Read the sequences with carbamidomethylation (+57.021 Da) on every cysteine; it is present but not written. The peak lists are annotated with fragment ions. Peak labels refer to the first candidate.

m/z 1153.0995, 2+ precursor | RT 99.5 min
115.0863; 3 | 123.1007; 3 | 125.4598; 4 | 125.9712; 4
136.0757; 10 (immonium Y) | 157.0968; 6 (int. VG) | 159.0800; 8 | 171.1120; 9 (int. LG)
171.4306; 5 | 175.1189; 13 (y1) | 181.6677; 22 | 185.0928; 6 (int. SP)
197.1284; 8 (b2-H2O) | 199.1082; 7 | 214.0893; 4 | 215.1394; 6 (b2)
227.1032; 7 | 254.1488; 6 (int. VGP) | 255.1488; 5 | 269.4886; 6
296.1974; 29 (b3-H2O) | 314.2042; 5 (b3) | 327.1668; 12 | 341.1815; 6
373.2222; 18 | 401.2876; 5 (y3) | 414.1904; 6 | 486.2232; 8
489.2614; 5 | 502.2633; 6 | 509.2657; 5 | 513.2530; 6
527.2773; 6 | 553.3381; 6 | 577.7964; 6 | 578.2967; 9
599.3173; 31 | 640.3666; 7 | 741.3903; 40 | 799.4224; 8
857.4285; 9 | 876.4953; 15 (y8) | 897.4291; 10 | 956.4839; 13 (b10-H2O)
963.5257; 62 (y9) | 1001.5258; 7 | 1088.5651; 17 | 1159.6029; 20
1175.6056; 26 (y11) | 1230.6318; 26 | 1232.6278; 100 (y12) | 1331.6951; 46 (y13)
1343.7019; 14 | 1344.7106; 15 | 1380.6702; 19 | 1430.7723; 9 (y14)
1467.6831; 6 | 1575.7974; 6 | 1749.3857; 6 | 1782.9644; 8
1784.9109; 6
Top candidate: ITVLGCSGSVVGPDSPASGYLLR
Est. probability: 90%
Next best: -
PTMs: only the fixed ones; Calculated monoisotopic mass: 2304.1784 Da; Error: +2.6 ppm; Backbone bonds with an ion: 10 of 22; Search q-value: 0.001; Neutral mass: 2304.184 Da

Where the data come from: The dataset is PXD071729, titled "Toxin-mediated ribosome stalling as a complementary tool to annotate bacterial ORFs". Sample source (organism): Mycobacterium tuberculosis H37Rv. Proteins were subjected to digestion with trypsin. Acquired on Orbitrap Eclipse.